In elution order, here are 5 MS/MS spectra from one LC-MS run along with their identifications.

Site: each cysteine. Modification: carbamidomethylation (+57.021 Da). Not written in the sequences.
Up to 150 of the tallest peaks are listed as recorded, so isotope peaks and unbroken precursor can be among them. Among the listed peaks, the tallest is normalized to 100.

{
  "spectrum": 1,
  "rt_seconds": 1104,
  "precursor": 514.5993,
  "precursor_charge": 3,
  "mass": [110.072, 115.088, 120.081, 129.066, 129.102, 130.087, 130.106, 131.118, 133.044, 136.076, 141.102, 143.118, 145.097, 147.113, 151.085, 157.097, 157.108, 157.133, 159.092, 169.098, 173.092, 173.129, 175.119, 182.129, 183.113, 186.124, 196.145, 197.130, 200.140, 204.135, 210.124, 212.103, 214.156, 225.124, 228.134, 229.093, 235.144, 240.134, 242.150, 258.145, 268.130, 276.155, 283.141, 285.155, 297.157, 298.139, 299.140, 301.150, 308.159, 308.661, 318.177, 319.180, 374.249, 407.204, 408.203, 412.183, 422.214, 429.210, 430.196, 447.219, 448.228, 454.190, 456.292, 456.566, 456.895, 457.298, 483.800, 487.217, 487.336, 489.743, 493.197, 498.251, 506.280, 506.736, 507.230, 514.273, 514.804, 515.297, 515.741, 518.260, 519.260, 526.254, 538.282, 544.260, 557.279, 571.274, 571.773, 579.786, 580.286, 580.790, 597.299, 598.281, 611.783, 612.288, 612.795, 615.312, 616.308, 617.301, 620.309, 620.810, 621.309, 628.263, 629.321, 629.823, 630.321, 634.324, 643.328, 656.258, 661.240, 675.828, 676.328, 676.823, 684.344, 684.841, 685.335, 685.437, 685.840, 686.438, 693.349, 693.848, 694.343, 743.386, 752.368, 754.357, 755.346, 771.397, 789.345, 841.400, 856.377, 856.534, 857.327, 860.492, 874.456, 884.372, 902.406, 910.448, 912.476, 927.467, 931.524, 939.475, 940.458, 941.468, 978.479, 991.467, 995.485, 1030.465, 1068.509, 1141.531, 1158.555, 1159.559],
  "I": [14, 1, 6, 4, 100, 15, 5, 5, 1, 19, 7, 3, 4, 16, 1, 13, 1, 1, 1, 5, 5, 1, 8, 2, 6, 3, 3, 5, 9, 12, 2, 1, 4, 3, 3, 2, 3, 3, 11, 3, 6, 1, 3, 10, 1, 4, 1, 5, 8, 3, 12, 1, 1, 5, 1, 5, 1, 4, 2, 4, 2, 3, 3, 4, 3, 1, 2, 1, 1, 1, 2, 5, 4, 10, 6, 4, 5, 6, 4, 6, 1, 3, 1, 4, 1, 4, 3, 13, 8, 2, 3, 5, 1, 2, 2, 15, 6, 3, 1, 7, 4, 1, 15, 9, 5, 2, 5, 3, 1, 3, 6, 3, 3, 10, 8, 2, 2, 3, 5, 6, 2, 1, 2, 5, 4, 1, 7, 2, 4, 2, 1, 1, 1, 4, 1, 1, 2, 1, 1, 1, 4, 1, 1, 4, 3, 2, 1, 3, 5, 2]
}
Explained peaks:
| m/z | ion |
|---|---|
| 147.113 | y1 |
| 204.135 | y2 |
| 318.177 | y3 |
| 447.219 | y4 |
| 518.260 | y5 |
| 615.312 | y6 |
| 308.159 | y6++ |
| 752.368 | y7 |
| 498.251 | y9++ |
| 1158.555 | y10 |
| 579.786 | y10++ |
| 629.321 | y11++ |
| 693.349 | y12++ |
| 157.097 | b1 |
| 285.155 | b2 |
| 634.324 | b5 |
| 130.087 | y1-NH3 |
| 186.124 | y2-H2O |
| 301.150 | y3-NH3 |
| 429.210 | y4-H2O |
| 430.196 | y4-NH3 |
| 597.299 | y6-H2O |
| 598.281 | y6-NH3 |
| 978.479 | y9-NH3 |
| 489.743 | y9-NH3++ |
| 1141.531 | y10-NH3 |
| 571.274 | y10-NH3++ |
| 620.309 | y11-H2O++ |
| 620.810 | y11-NH3++ |
| 684.344 | y12-H2O++ |
| 684.841 | y12-NH3++ |
| 268.130 | b2-NH3 |
| 910.448 | b7-NH3 |
| 129.102 | a1 |
| 771.397 | parent++ |
| 141.102 | int. PA-CO |
| 169.098 | int. PA |
| 200.140 | int. QV-CO |
| 228.134 | int. QV |
| 298.139 | int. PAE |
| 407.204 | int. YSR |
| 412.183 | int. PAEN |
| 544.260 | int. YSRH |
| 110.072 | imm. H |
| 136.076 | imm. Y |
| 130.106 | a1 M+1 |
| 299.140 | int. PAE M+1 |
| 308.661 | y6++ M+1 |
| 319.180 | y3 M+1 |
| 408.203 | int. YSR M+1 |
| 519.260 | y5 M+1 |
| 571.773 | y10-NH3++ M+1 |
| 580.286 | y10++ M+1 |
| 580.790 | y10++ M+2 |
| 621.309 | y11-NH3++ M+1 |
| 629.823 | y11++ M+1 |
| 630.321 | y11++ M+2 |
| 693.848 | y12++ M+1 |
| 1159.559 | y10 M+1 |
Top hit: [+43.0058]-IQVYSRHPAENGK - 99%
PTMs: carbamylation on the N-terminus; Intensity explained: 62%; Protein's organism: Homo sapiens

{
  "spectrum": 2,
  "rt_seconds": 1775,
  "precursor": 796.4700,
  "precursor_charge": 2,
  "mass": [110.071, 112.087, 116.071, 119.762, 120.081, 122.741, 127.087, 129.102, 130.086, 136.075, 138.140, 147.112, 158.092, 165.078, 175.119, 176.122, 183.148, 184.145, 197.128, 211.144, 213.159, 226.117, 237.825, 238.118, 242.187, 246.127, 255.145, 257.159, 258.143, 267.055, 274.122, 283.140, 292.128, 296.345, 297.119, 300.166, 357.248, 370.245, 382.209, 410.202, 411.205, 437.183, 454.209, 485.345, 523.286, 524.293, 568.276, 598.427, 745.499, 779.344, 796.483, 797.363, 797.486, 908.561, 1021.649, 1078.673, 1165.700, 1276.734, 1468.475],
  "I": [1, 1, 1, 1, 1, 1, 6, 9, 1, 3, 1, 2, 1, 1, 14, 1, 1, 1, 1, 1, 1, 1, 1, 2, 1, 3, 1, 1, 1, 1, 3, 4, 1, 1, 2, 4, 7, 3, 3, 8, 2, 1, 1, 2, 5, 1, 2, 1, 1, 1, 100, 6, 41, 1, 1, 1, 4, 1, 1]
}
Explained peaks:
| m/z | ion |
|---|---|
| 147.112 | y1 |
| 357.248 | y3 |
| 485.345 | y4 |
| 598.427 | y5 |
| 745.499 | y6 |
| 908.561 | y7 |
| 1021.649 | y8 |
| 1078.673 | y9 |
| 1165.700 | y10 |
| 129.102 | y1-H2O |
| 130.086 | y1-NH3 |
| 242.187 | y2-H2O |
| 1276.734 | y11-NH3 |
| 410.202 | b4-NH3 |
| 258.143 | int. SGL |
| 120.081 | imm. F |
| 136.075 | imm. Y |
| 411.205 | b4-NH3 M+1 |
Top hit: [+42.0106]-GAKQSGLYFIKPLK - 90%
PTMs: acetylation on the N-terminus; Intensity explained: 18%; Protein's organism: Homo sapiens

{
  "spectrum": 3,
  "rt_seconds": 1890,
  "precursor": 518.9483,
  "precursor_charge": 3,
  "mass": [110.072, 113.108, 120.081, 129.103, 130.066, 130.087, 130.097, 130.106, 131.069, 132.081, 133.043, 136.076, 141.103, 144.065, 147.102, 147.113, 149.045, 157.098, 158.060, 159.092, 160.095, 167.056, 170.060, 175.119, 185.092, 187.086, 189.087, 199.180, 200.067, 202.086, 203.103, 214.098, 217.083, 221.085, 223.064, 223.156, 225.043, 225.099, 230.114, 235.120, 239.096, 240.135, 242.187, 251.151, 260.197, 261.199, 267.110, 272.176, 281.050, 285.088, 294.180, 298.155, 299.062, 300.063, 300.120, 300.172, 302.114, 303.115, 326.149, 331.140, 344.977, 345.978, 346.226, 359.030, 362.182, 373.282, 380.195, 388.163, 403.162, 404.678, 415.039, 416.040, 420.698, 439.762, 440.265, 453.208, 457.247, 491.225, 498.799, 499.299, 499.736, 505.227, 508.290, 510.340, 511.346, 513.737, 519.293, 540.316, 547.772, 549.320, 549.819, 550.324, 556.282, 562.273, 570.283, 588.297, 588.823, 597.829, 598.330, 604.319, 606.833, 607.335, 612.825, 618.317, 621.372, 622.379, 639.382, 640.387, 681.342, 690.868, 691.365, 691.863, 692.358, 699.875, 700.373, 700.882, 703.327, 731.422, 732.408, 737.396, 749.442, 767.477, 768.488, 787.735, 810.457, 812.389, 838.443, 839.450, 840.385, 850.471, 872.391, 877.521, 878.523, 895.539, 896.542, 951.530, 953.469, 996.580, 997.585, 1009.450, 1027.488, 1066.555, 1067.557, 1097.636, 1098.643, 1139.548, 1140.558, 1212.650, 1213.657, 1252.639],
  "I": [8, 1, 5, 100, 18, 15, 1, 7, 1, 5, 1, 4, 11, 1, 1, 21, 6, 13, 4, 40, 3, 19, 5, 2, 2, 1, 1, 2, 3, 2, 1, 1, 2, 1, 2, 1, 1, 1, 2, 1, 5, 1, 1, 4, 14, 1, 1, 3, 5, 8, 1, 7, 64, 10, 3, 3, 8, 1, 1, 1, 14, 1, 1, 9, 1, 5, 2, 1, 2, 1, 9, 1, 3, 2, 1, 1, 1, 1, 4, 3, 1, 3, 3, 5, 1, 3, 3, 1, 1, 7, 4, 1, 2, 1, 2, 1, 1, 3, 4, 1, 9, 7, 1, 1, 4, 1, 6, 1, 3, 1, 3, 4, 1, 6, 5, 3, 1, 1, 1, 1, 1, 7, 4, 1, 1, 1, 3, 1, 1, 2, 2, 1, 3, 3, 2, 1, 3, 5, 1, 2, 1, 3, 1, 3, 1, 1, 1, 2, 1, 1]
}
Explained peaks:
| m/z | ion |
|---|---|
| 147.113 | y1 |
| 260.197 | y2 |
| 373.282 | y3 |
| 510.340 | y4 |
| 639.382 | y5 |
| 767.477 | y6 |
| 895.539 | y7 |
| 996.580 | y8 |
| 498.799 | y8++ |
| 1097.636 | y9 |
| 549.320 | y9++ |
| 1212.650 | y10 |
| 606.833 | y10++ |
| 699.875 | y11++ |
| 157.098 | b1 |
| 130.087 | y1-NH3 |
| 242.187 | y2-H2O |
| 621.372 | y5-H2O |
| 877.521 | y7-H2O |
| 439.762 | y7-NH3++ |
| 540.316 | y9-H2O++ |
| 597.829 | y10-H2O++ |
| 690.868 | y11-H2O++ |
| 691.365 | y11-NH3++ |
| 1027.488 | b8-H2O |
| 129.103 | a1 |
| 185.092 | int. TT-H2O |
| 189.087 | int. DT-CO |
| 203.103 | int. TT |
| 217.083 | int. DT |
| 223.156 | int. HL-CO |
| 230.114 | int. TQ |
| 251.151 | int. HL |
| 267.110 | int. EH |
| 302.114 | int. WD |
| 362.182 | int. EHL-H2O |
| 380.195 | int. EHL |
| 403.162 | int. WDT |
| 508.290 | int. KEHL |
| 110.072 | imm. H |
| 159.092 | imm. W |
| 160.095 | imm. W M+1 |
| 261.199 | y2 M+1 |
| 303.115 | int. WD M+1 |
| 440.265 | y7-NH3++ M+1 |
| 499.299 | y8++ M+1 |
| 511.346 | y4 M+1 |
| 549.819 | y9++ M+1 |
| 550.324 | y9++ M+2 |
| 598.330 | y10-H2O++ M+1 |
| 607.335 | y10++ M+1 |
| 622.379 | y5-H2O M+1 |
| 640.387 | y5 M+1 |
| 691.863 | y11-NH3++ M+1 |
| 692.358 | y11-NH3++ M+2 |
| 700.373 | y11++ M+1 |
| 896.542 | y7 M+1 |
| 997.585 | y8 M+1 |
| 1098.643 | y9 M+1 |
| 1213.657 | y10 M+1 |
Top hit: [+43.0058]-IWDTTQKEHLLK - 99%
PTMs: carbamylation on the N-terminus; Intensity explained: 53%; Protein's organism: Homo sapiens

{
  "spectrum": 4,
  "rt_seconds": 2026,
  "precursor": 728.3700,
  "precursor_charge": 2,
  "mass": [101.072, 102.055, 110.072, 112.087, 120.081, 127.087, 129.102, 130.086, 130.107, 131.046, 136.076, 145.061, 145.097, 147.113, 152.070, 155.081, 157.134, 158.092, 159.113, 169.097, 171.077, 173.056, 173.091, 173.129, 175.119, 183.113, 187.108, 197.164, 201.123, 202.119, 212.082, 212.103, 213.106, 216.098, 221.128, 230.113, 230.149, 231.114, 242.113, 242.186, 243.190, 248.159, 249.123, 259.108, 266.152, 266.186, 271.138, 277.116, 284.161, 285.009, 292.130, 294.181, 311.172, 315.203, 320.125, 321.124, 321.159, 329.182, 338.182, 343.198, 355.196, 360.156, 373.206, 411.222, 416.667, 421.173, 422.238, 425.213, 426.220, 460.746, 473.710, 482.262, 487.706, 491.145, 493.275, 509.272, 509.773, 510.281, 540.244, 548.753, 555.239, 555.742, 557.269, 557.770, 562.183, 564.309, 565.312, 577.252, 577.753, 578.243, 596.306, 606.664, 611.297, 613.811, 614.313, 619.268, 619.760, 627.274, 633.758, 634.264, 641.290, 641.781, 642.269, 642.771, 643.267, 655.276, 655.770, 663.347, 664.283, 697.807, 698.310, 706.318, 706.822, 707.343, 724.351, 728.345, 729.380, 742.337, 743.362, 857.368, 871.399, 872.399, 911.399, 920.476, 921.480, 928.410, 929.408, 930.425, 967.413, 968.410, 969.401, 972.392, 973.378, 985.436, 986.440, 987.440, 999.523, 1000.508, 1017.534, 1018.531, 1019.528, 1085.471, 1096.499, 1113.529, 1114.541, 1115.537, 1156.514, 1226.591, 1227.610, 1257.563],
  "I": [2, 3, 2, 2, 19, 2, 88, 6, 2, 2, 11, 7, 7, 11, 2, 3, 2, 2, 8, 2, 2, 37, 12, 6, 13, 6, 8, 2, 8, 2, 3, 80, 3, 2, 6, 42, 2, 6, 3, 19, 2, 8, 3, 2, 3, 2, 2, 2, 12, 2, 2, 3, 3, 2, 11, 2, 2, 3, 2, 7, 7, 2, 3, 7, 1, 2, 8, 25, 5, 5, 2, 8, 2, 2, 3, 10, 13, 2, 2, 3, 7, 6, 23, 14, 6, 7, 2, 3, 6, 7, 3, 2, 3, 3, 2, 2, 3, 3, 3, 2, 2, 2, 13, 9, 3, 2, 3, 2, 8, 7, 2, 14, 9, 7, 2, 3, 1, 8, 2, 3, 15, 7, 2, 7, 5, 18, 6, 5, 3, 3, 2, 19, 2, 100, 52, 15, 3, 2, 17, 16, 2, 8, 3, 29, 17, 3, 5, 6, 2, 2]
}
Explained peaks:
| m/z | ion |
|---|---|
| 175.119 | y1 |
| 338.182 | y2 |
| 425.213 | y3 |
| 540.244 | y4 |
| 627.274 | y5 |
| 871.399 | y7 |
| 928.410 | y8 |
| 985.436 | y9 |
| 1113.529 | y10 |
| 557.269 | y10++ |
| 613.811 | y11++ |
| 663.347 | y12++ |
| 131.046 | b1 |
| 230.113 | b2 |
| 343.198 | b3 |
| 158.092 | y1-NH3 |
| 321.159 | y2-NH3 |
| 1096.499 | y10-NH3 |
| 548.753 | y10-NH3++ |
| 212.103 | b2-H2O |
| 202.119 | a2 |
| 315.203 | a3 |
| 127.087 | int. GP-CO |
| 155.081 | int. GP |
| 242.186 | int. LK |
| 112.087 | imm. R-NH3 |
| 120.081 | imm. F |
| 136.076 | imm. Y |
| 213.106 | b2-H2O M+1 |
| 243.190 | int. LK M+1 |
| 426.220 | y3 M+1 |
| 557.770 | y10++ M+1 |
| 614.313 | y11++ M+1 |
| 872.399 | y7 M+1 |
| 929.408 | y8 M+1 |
| 986.440 | y9 M+1 |
| 987.440 | y9 M+2 |
| 1114.541 | y10 M+1 |
| 1115.537 | y10 M+2 |
Top hit: [+43.0058]-SVLKGGPFSDSYR - 90%
PTMs: carbamylation on the N-terminus; Intensity explained: 46%; Protein's organism: Homo sapiens

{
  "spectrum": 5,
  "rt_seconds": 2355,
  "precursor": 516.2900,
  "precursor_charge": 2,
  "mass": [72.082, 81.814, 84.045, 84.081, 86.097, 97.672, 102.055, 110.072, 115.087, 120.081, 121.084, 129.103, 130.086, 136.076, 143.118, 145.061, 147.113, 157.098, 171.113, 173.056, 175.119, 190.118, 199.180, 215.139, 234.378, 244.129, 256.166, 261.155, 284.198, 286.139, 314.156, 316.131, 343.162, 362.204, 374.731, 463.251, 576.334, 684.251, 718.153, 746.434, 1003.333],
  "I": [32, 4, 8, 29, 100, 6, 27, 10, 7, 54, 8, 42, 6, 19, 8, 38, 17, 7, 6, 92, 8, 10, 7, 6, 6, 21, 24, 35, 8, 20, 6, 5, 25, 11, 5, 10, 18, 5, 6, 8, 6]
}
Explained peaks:
| m/z | ion |
|---|---|
| 147.113 | y1 |
| 261.155 | y2 |
| 362.204 | y3 |
| 463.251 | y4 |
| 576.334 | y5 |
| 746.434 | y7 |
| 173.056 | b1 |
| 286.139 | b2 |
| 343.162 | b3 |
| 129.103 | y1-H2O |
| 130.086 | y1-NH3 |
| 244.129 | y2-NH3 |
| 145.061 | a1 |
| 143.118 | int. IG-CO |
| 171.113 | int. IG |
| 215.139 | int. LT |
| 284.198 | int. IGI |
| 84.045 | imm. E-H2O |
| 84.081 | imm. K-NH3 |
| 86.097 | imm. L/I |
| 102.055 | imm. E |
Top hit: [+43.0058]-EIGILTTNK - 99%
PTMs: carbamylation on the N-terminus; Intensity explained: 69%

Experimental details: Sample species: Homo sapiens. Recorded for this sample: material: lung tissue; clinical group: adjacent non-tumor lung; method: label-free LC-MS/MS, Q Exactive, basic reversed-phase fractionation; fraction: bRPLC fraction 10. The proteins were cleaved with trypsin. MS/MS fragmentation: HCD.